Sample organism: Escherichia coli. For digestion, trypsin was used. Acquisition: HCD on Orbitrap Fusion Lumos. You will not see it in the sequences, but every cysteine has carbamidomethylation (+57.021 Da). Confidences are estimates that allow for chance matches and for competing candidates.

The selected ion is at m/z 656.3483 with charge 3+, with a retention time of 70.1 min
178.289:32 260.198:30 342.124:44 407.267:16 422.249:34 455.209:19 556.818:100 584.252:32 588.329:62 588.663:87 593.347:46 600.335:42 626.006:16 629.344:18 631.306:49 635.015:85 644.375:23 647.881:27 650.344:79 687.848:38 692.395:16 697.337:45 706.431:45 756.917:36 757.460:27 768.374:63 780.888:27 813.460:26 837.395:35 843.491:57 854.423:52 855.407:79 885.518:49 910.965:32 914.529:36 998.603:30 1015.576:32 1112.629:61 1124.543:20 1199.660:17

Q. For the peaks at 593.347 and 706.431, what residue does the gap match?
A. The distance between the peaks is 113.084, which fits the residue mass of leucine or isoleucine (L/I), 113.084.

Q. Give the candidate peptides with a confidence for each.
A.
1) M[Oxidation]GHIELASPTAHIWFLK | near certain, 99%

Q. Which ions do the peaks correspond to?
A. y2 (260.198), b3 (342.124), y3 (407.267), y6++ (422.249), b4 (455.209), y9++ (556.818), b5 (584.252), y15+++ (588.329), y15+++ M+1 (588.663), y4 (593.347), y10++ (600.335), b12++ (631.306), p-CH4SO+++ (635.015), p-H2O+++ (650.344), b13++ (687.848), y12++ (692.395), b6 (697.337), y5 (706.431), y13++ (756.917), b7 (768.374), b14++ (780.888), y14++ (813.460), b8-H2O (837.395), y6 (843.491), b15++ (854.423), b8 (855.407), b16++ (910.965), y7 (914.529), y8 (1015.576), y9 (1112.629), b11 (1124.543), y10 (1199.660)